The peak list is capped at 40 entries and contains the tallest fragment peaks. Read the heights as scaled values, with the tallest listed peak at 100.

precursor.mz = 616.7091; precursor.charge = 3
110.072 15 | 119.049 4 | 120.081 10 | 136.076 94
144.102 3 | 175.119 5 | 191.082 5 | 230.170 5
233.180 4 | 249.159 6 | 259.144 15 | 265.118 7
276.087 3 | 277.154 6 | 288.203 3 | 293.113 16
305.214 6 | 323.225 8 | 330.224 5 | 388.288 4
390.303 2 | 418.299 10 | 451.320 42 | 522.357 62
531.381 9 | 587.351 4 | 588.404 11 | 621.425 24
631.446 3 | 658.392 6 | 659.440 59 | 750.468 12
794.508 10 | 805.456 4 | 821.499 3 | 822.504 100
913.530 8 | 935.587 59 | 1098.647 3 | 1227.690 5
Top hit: [+304.2071]-LLGAYLYEVAK[+304.2071]
ID confidence: 0.99
Mods: a TMTpro tag on the N-terminus and a TMTpro tag on K11 | Monoisotopic mass: 1847.1054 Da | Bonds covered: 10 of 10 | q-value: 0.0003 | Precursor neutral mass: 1847.105 Da | Order not fixed by the main ion series: none
Annotated peaks:
451.32,y1+
522.36,y2+
621.43,y3+
750.47,y4+
913.53,y5+
418.30,b1+
531.38,b2+
588.40,b3+
659.44,b4+
822.50,b5+
935.59,b6+
1098.65,b7+
1227.69,b8+
390.30,a1+
631.45,a4+
794.51,a5+
249.16,int. YL-CO
265.12,int. YE-CO
277.15,int. YL
293.11,int. YE
136.08,Imm-Y
305.21,tag ion

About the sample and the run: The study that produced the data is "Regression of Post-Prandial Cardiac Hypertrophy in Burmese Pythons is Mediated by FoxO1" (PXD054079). Sample source (organism): Python bivittatus. Sample details: material: heart ventricle tissue; mixed: pooled feeding timepoints (TMT multiplex). Enzymatic digestion was performed using trypsin. Acquisition instrument: Q Exactive HF-X. Fragment peaks have been charge-reduced to 1+ wherever their charge could be determined.